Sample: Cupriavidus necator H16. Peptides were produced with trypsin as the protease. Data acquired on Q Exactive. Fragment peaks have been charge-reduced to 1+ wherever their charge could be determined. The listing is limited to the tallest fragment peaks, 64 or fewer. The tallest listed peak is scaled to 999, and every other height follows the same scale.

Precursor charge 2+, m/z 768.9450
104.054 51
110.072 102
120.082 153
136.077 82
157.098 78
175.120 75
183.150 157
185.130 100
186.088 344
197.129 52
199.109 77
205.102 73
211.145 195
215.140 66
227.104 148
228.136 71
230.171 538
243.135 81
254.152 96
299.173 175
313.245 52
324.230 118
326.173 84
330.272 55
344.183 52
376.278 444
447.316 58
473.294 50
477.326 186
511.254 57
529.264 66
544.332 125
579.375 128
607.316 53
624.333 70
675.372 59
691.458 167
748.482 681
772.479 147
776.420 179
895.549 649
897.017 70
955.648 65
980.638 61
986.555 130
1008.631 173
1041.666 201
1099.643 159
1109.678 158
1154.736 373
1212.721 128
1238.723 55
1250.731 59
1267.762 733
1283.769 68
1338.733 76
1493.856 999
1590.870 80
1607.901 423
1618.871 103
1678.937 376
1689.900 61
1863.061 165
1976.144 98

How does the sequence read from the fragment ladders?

The precursor, m/z 768.9450 with charge state 2+, has neutral mass 1535.875 Da.

The y ions, taken from the C-terminus, build up from water plus a proton (19.018):
y1 376.278: +357.260 = K(+229.16)
y2 477.326: +101.048 = T
y4 691.458: +214.132 = perhaps L/I + T (order unknown)
y5 748.482: +57.024 = G
y6 895.549: +147.067 = F
y7 1008.631: +113.082 = L/I
y8 1109.678: +101.047 = T
y9 1238.723: +129.045 = E
From the final y ion to the full peptide (MH+): 298.16 = a gap, left open

b ions: N-terminus first, starting mass one proton (1.007):
b2 186.088: +185.081 = perhaps A + N, or G + Q (order unknown)
b3 299.173: +113.085 = L/I
b5 529.264: +230.091 = perhaps E + T, or M + V (order unknown)

Reading, N- to C-terminus: {185.081}LETLFG{214.132}TK[TMT6plex] (unresolved stretches are given as masses). Leu and Ile weigh the same, so both are written L.

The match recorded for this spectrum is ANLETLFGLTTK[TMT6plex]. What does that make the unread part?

Gap 185.081 -> AN (185.080)
Gap 214.132 -> LT (214.132)
Whole peptide: calculated 1535.876 Da, measured 1535.875.

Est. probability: 99%
Fragment ions:
  120.082 imm. F
  186.088 b(2)
  230.171 intact tag
  299.173 b(3)
  326.173 internal LET-H2O
  344.183 internal LET
  376.278 y(1)
  477.326 y(2)
  511.254 b(5)-H2O
  529.264 b(5)
  624.333 b(6)-H2O
  691.458 y(4)
  748.482 y(5)
  895.549 y(6)
  1008.631 y(7)
  1109.678 y(8)
  1238.723 y(9)